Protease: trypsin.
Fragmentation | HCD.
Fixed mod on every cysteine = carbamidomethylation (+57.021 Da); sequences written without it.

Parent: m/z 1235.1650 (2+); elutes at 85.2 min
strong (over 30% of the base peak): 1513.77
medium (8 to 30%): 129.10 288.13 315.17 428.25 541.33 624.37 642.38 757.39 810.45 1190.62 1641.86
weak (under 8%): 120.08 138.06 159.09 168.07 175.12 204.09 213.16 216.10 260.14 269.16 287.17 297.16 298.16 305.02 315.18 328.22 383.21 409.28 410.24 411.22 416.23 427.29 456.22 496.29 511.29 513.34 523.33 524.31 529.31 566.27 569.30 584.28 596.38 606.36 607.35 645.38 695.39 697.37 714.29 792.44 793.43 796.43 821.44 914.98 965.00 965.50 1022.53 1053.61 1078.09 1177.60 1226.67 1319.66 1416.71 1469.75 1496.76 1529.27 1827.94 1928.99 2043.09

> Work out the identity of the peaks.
{"175.12": "y1 +R", "695.39": "y5", "796.43": "y6 +T", "1022.53": "y8 +PE", "1190.62": "y10 +PA", "1319.66": "y11 +E", "1416.71": "y12 +P", "1513.77": "y13 +P", "757.39": "y13 2+", "1641.86": "y14 +K", "821.44": "y14 2+", "1827.94": "y15 +W", "1928.99": "y16 +T", "965.00": "y16 2+", "1078.09": "y18 2+ +LL", "216.10": "b2 +NT", "315.17": "b3 +V", "428.25": "b4 +L", "541.33": "b5 +L", "642.38": "b6 +T", "1053.61": "b9 +WKP", "297.16": "b3-H2O", "410.24": "b4-H2O", "411.22": "b4-NH3", "523.33": "b5-H2O", "524.31": "b5-NH3", "624.37": "b6-H2O", "810.45": "b7-H2O", "287.17": "a3", "513.34": "a5", "213.16": "internal VL", "260.14": "internal TW-CO", "288.13": "internal TW", "315.18": "internal WK", "328.22": "internal LLT", "416.23": "internal TWK", "427.29": "internal TVLL", "120.08": "imm(F)", "159.09": "imm(W)", "965.50": "y16 2+ M+1"}

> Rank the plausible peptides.
NTVLLTWKPPEPAPETPFIYR [high, 99%]

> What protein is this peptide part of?
Obscurin-like protein 1 (OBSL1, O75147), residues 532 to 552.

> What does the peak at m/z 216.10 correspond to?
The identity of the m/z 216.10 peak is b2: the first 2 residues (NT), charge 1+.